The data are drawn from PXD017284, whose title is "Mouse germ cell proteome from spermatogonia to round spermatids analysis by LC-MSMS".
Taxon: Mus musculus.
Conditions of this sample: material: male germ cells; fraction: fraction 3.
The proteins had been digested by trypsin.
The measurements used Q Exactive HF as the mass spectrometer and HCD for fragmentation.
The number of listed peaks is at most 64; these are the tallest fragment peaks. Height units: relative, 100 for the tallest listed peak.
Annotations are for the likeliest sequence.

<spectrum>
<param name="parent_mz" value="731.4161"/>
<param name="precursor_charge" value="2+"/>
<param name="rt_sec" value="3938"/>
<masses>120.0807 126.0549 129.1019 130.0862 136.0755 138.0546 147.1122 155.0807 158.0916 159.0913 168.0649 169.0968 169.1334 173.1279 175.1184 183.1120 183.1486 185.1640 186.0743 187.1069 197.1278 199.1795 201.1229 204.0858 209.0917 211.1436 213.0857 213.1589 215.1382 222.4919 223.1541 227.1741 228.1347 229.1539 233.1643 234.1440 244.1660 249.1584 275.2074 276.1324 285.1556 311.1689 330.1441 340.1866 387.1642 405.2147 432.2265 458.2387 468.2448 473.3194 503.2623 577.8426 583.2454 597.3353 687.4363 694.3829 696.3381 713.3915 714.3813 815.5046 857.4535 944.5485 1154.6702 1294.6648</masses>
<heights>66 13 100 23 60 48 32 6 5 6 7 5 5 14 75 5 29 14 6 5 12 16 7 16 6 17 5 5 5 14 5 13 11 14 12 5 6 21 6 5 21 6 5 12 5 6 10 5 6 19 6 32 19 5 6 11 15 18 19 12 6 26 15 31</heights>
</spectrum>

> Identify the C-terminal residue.
Lysine, i.e. K.

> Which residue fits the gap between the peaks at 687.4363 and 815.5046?
The two peaks differ by 128.0683; this matches glutamine (Q), residue mass 128.0586.

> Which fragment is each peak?
147.1122: y1; 275.2074: y2; 687.4363: y6; 815.5046: y7; 944.5485: y8; 1154.6702: y10; 577.8426: y10++; 209.0917: b2; 405.2147: b4; 129.1019: y1-H2O; 130.0862: y1-NH3; 857.4535: b8-NH3

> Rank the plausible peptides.
[Gln->pyro-Glu]-QPVPLEQVEALKK
Confidence in the match: high
Runners-up: none close

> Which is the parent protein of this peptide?
Uveal autoantigen with coiled-coil domains and ankyrin repeats (Uaca, Q8CGB3), residues 1112 to 1124.

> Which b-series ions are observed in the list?
b2 and b4.